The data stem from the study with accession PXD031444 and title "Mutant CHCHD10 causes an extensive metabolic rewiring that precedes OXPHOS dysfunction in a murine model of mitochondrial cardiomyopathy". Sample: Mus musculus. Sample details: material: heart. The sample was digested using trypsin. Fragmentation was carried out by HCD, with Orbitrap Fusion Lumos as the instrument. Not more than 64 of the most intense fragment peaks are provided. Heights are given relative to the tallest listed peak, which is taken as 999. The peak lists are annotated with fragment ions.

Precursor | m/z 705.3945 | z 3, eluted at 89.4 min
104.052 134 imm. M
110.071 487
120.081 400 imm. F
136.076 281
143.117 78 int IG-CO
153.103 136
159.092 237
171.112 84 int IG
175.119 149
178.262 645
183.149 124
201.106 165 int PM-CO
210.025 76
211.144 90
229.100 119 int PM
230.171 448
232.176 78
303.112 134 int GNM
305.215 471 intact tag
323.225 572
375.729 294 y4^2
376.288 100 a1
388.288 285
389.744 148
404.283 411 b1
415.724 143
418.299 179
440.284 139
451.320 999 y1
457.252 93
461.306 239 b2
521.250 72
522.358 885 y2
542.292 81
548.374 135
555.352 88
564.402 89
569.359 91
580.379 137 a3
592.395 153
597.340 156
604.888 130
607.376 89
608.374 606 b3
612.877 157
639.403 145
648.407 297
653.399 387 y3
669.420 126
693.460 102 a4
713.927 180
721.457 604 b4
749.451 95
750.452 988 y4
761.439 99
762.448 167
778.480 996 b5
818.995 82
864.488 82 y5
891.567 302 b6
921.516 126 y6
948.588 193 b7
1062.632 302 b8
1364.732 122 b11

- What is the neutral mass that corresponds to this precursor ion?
  Neutral mass = 3 × (m/z − 1.00728) = 2113.162 Da.

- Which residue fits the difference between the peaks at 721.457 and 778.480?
  That is a gap of 57.023, so it matches glycine (G) (residue mass 57.021).

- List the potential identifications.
  [TMTpro]-VGFIGLGNMGNPMAK[TMTpro] (99%)

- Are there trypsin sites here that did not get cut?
  The peptide contains none.